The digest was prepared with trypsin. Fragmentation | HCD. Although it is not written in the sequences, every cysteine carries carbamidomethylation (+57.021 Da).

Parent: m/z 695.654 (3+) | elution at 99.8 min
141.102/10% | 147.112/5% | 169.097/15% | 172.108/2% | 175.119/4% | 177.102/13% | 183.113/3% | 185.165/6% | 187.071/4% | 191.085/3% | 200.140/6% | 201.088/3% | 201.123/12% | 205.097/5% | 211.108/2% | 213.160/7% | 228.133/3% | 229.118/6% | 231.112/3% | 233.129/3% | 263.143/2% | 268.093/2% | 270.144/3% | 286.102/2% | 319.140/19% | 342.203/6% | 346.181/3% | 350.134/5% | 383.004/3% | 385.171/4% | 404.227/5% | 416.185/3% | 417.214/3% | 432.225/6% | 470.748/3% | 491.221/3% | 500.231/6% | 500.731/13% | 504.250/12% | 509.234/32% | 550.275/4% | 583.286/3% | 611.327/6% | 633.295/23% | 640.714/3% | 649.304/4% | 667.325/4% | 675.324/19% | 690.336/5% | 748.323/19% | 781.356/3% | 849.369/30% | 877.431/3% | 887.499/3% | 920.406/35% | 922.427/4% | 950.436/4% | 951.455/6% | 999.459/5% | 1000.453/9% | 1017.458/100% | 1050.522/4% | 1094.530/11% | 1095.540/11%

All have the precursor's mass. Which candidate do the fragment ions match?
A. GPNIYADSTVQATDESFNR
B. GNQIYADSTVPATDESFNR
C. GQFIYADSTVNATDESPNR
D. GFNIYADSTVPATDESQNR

D (GFNIYADSTVPATDESQNR). Looking at matched b and y ions, we get 1 for A, 3 for B, 2 for C and 12 for D.

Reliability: 99%
Annotation: 1017.458 y9, 920.406 y8, 509.234 y9^2, 849.369 y7, 633.295 y5, 319.140 b3, 748.323 y6, 169.097 int. PA, 177.102 a2, 504.250 y4, 201.123 int. TV, 141.102 int. PA-CO, 200.140 int. NI-CO, 432.225 b4, 500.231 y9-H2O^2, 205.097 b2, 350.134 int. YAD, 404.227 a4, 175.119 y1, 187.071 int. AD, 385.171 int. PATD, 649.304 b6-NH3, 781.356 b7, 416.185 y7-H2O^2, 270.144 int. PAT, 228.133 int. NI, 183.113 int. TV-H2O